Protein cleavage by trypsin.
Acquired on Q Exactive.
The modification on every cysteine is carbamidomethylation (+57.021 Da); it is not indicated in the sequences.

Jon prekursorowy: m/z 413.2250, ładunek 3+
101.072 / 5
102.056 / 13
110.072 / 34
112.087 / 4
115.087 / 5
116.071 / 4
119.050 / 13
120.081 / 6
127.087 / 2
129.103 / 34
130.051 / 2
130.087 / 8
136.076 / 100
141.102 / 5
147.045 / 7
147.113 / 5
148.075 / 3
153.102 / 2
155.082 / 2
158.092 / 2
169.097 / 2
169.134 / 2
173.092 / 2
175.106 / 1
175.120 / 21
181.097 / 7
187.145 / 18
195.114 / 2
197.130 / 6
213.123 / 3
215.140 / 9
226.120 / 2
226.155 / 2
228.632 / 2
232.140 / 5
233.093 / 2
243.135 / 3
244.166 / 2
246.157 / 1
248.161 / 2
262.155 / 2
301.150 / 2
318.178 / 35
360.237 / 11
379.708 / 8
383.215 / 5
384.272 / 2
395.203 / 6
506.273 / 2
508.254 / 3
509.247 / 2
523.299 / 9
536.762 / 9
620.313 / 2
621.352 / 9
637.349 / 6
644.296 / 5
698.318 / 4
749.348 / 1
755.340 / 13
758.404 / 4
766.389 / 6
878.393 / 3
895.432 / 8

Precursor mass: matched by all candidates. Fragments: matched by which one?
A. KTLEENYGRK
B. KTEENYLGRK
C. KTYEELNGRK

Which one? A, KTLEENYGRK. Matched b and y ions by option: 7 for A, 2 for B and 2 for C.

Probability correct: 0.99
Assignments: 136.076 = immonium Y, 129.103 = y1-18, 102.056 = immonium E, 360.237 = y3, 523.299 = y4, 895.432 = y7, 130.087 = y1-17, 637.349 = y5, 766.389 = y6, 147.113 = y1, 112.087 = immonium R-17, 213.123 = b2-17, 620.313 = y5-17, 262.155 = y4^2+, 506.273 = y4-17